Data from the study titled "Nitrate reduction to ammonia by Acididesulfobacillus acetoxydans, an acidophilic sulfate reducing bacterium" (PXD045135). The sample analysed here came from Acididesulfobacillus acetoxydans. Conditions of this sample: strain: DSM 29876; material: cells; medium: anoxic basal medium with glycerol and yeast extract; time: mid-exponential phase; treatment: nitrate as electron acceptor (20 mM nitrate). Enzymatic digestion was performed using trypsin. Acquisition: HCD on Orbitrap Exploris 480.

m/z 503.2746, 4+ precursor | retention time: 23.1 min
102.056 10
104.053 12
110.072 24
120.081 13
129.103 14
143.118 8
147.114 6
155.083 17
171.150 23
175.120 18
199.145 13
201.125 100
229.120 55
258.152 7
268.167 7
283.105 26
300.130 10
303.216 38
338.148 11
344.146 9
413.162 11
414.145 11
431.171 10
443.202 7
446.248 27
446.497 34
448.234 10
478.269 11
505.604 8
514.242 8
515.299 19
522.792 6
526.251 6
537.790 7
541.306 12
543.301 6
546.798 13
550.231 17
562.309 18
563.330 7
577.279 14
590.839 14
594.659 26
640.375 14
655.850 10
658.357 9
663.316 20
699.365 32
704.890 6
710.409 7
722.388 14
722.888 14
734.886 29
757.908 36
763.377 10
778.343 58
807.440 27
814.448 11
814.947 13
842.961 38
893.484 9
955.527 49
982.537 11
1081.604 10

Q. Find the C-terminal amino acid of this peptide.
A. R, that is, arginine.

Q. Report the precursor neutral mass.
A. With 1.00728 as the proton mass, (m/z − 1.00728) × 4 = 2009.069 Da.

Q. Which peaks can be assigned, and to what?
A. 175.120 [y1 +R]; 563.330 [y4 +QFL]; 710.409 [y5 +F]; 658.357 [y11^2+]; 722.388 [y12^2+ +Q]; 757.908 [y13^2+ +A]; 505.604 [y13^3+]; 814.448 [y14^2+ +L]; 543.301 [y14^3+]; 842.961 [y15^2+ +G]; 562.309 [y15^3+]; 594.659 [y16^3+ +P]; 446.248 [y16^4+]; 229.120 [b2 +VE]; 478.269 [b5-18]; 201.125 [a2]; 268.167 [int PGL]; 102.056 [immonium E]; 110.072 [immonium H]; 120.081 [immonium F]; 446.497 [y16^4+ iso1]; 722.888 [y12^2+ iso1]; 814.947 [y14^2+ iso1]

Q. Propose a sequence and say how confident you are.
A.
1. VEPGLAQARPGSHFQFLR [99%]
Apparently also in the isolation window: QGNMLASAFHPELTPDKR, charge 4, m/z 503.76; its peaks: 300.130 [b3]; 303.216 [y2]; 431.171 [b4]; 515.299 [y4]; 955.527 [y8]